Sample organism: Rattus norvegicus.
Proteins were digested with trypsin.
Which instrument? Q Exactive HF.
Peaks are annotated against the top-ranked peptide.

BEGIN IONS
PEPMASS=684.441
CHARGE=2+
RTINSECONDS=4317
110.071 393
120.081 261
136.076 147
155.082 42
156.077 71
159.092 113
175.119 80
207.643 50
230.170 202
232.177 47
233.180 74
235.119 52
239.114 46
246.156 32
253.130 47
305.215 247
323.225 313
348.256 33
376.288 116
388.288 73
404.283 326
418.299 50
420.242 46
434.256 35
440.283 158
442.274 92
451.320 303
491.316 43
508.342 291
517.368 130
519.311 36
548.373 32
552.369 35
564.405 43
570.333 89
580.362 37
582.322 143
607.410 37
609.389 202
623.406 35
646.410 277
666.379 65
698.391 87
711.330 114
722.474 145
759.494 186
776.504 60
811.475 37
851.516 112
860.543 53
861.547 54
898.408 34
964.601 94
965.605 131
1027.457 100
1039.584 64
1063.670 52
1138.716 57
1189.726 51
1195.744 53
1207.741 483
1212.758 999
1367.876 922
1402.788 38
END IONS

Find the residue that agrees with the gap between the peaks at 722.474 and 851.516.
The match is glutamate (E): gap 129.042, residue mass 129.043.

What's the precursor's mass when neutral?
1366.867 Da, found by subtracting 1.00728 from the m/z and multiplying the difference by 2.

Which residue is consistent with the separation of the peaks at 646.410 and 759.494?
The difference is 113.084, which corresponds to leucine or isoleucine (L/I), residue mass 113.084.

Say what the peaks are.
305.22 -> cleaved tag; 376.29 -> a1; 404.28 -> b1; 451.32 -> y1; 491.32 -> y2-NH3; 508.34 -> y2; 517.37 -> b2; 609.39 -> y3; 646.41 -> b3; 722.47 -> y4; 759.49 -> b4; 851.52 -> y5; 860.54 -> b5; 861.55 -> b5 M+1; 964.60 -> y6; 1367.88 -> prec

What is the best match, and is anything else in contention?
1. [TMTpro]-VLELTGK[TMTpro] | 0.99

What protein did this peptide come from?
ES1 protein homolog, mitochondrial (P56571), residues 260 to 266 (shared; other genes: 1).

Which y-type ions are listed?
y1, y2, y3, y4, y5 and y6.